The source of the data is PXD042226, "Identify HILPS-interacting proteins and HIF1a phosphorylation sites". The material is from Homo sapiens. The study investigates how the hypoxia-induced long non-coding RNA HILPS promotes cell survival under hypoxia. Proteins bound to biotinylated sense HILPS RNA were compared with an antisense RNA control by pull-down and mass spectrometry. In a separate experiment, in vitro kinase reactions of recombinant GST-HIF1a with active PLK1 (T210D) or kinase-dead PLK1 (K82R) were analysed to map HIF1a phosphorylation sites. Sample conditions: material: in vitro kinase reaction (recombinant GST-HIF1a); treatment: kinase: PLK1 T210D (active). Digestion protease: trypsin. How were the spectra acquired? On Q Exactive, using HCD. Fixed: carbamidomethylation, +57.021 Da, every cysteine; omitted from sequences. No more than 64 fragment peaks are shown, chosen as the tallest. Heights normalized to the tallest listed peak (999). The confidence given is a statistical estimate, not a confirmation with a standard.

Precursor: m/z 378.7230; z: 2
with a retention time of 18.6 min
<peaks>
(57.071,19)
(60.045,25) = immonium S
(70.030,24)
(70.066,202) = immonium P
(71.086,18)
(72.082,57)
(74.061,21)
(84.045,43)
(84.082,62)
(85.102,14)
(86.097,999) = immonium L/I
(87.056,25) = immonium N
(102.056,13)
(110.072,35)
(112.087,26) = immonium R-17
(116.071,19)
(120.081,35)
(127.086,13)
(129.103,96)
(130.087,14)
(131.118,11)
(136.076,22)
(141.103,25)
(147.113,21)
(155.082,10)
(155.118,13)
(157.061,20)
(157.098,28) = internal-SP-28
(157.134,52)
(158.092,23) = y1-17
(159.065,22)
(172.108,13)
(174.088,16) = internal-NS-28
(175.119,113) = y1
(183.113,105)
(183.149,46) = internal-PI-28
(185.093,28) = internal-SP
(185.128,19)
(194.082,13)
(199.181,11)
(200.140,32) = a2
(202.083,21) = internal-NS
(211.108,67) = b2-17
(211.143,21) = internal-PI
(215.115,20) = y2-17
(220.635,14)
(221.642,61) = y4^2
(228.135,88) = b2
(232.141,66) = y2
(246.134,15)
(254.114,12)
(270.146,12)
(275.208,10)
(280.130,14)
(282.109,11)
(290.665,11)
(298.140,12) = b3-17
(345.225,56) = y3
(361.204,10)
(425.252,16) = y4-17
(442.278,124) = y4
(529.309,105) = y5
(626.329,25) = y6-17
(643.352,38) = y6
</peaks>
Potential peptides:
1. LNSPIGR: 99%
PTMs: none
Chemical formula: C32H57N11O10
Calculated mass: 755.4290 Da
Error: +3.2 ppm
Cleavages seen: 6 of 6
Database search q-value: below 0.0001
Protein's organism: Homo sapiens